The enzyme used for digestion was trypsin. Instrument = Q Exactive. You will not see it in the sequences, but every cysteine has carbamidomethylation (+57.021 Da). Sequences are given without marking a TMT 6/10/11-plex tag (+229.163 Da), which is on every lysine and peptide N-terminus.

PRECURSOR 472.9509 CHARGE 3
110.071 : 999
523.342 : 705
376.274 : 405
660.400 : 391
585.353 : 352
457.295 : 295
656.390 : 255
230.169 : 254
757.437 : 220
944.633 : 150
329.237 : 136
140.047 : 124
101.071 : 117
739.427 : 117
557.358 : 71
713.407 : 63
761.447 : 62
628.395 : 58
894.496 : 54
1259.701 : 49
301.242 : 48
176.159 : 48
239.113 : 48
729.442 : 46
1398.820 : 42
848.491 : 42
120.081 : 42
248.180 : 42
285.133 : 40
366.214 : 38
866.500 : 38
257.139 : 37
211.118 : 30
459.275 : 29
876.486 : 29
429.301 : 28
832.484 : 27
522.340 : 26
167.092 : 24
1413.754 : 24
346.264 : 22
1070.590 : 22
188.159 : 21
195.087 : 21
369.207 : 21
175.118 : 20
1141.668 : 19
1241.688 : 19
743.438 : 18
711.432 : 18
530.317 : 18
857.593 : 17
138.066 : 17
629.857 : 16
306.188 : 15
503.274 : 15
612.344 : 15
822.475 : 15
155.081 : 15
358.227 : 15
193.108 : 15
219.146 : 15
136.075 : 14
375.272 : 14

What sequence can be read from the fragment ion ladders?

Precursor: m/z 472.9509; charge: 3+; neutral mass: 1415.831 Da.

y ions, from the C-terminus, starting at water plus a proton (19.018):
y1 376.274: +357.256 = K(+229.16)
y2 523.342: +147.068 = F
y3 660.400: +137.058 = H
y4 761.447: +101.047 = T
y5 832.484: +71.037 = A
Mass difference, last y ion to MH+: 584.35 = a gap, left open

The b ladder begins at 1.007 (a proton) and is read from the N-terminus:
b1 329.237: +328.230 = V with the terminal +229.16
b2 457.295: +128.058 = Q
b3 585.353: +128.058 = Q
b4 656.390: +71.037 = A
b5 757.437: +101.047 = T
b6 894.496: +137.059 = H
End of the b ladder to MH+ - H2O: 504.33 = a gap that could be F + K(+229.16)

Assigned peptide VQQATHFK, theoretical mass 1415.829 Da.

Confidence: 0.99
Peak annotations: 376.274 y1+, 523.342 y2+, 660.400 y3+, 761.447 y4+, 832.484 y5+, 329.237 b1+, 457.295 b2+, 585.353 b3+, 656.390 b4+, 757.437 b5+, 894.496 b6+, 743.438 y4-H2O+, 1070.590 y7-H2O+, 739.427 b5-H2O+, 876.486 b6-H2O+, 301.242 a1+, 429.301 a2+, 557.358 a3+, 628.395 a4+, 729.442 a5+, 866.500 a6+, 211.118 int(TH-CO), 239.113 int(TH), 257.139 int(HF-CO), 285.133 int(HF), 101.071 imm. Q, 110.071 imm. H, 120.081 imm. F, 230.169 intact tag